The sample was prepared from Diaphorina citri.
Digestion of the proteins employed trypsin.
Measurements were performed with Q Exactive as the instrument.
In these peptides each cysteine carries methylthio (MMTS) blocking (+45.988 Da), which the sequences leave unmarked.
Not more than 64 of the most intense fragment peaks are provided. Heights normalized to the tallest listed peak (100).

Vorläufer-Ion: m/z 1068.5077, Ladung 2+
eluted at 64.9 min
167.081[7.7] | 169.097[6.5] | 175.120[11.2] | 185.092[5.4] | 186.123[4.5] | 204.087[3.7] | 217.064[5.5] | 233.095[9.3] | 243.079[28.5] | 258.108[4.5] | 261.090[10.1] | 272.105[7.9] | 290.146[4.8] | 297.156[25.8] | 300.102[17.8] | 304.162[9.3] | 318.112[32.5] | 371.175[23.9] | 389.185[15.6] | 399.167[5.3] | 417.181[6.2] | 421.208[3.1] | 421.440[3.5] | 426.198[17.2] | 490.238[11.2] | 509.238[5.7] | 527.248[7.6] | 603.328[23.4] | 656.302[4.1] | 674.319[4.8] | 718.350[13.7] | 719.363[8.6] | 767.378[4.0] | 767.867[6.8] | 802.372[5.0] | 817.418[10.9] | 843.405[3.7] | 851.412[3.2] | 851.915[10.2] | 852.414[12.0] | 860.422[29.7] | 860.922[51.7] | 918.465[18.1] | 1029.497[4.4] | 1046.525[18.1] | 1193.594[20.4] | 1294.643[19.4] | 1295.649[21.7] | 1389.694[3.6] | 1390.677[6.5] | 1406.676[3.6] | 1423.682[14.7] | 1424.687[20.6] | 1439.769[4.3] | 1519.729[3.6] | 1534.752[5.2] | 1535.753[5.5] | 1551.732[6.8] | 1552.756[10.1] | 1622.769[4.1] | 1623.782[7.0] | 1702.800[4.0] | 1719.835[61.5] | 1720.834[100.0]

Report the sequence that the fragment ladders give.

Precursor m/z 1068.5077 at 2+ works out to 2135.001 Da neutral mass.

y ladder as read from the C-terminus, with water plus a proton (19.018) as the base:
y1 175.120: +156.102 = R
y2 304.162: +129.042 = E
y3 490.238: +186.076 = W
y4 603.328: +113.090 = L/I
y5 718.350: +115.022 = D
y6 817.418: +99.068 = V
y7 918.465: +101.047 = T
y8 1046.525: +128.060 = Q
y9 1193.594: +147.069 = F
y10 1294.643: +101.049 = T
y11 1423.682: +129.039 = E
y12 1551.732: +128.050 = Q
y13 1622.769: +71.037 = A
y14 1719.835: +97.066 = P
The whole peptide (MH+) lies 416.17 above the last y ion, matching a gap (residues unknown)

b ladder as read from the N-terminus, with a proton (1.007) as the base:
b2 261.090: +260.083 = perhaps E + M (order unknown)
b3 318.112: +57.022 = G
b4 417.181: +99.069 = V

Result: <gap 260.083>GVPAQETFQTVDLWER, incomplete where a mass is shown. L = Leu or Ile.

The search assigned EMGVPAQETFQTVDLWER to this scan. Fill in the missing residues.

Gap 260.083 -> EM (260.083)
Calculated mass 2134.999 Da; observed 2135.001 Da.

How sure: 0.99
Annotation: [(175.120, "y1 +R"), (304.162, "y2 +E"), (490.238, "y3 +W"), (603.328, "y4 +L"), (718.350, "y5 +D"), (817.418, "y6 +V"), (918.465, "y7 +T"), (1046.525, "y8 +Q"), (1193.594, "y9 +F"), (1294.643, "y10 +T"), (1423.682, "y11 +E"), (1551.732, "y12 +Q"), (1622.769, "y13 +A"), (1719.835, "y14 +P"), (860.422, "y14^2+"), (261.090, "b2 +EM"), (318.112, "b3 +G"), (417.181, "b4 +V"), (1029.497, "y8-NH3"), (767.378, "y12-H2O^2+"), (767.867, "y12-NH3^2+"), (1702.800, "y14-NH3"), (851.412, "y14-H2O^2+"), (851.915, "y14-NH3^2+"), (243.079, "b2-H2O"), (300.102, "b3-H2O"), (399.167, "b4-H2O"), (233.095, "a2"), (389.185, "a4"), (169.097, "internal-PA"), (258.108, "internal-QE"), (297.156, "internal-PAQ"), (426.198, "internal-PAQE"), (527.248, "internal-PAQET"), (674.319, "internal-PAQETF"), (852.414, "y14-NH3^2+ 13C"), (860.922, "y14^2+ 13C"), (1295.649, "y10 13C"), (1424.687, "y11 13C"), (1623.782, "y13 13C"), (1720.834, "y14 13C")]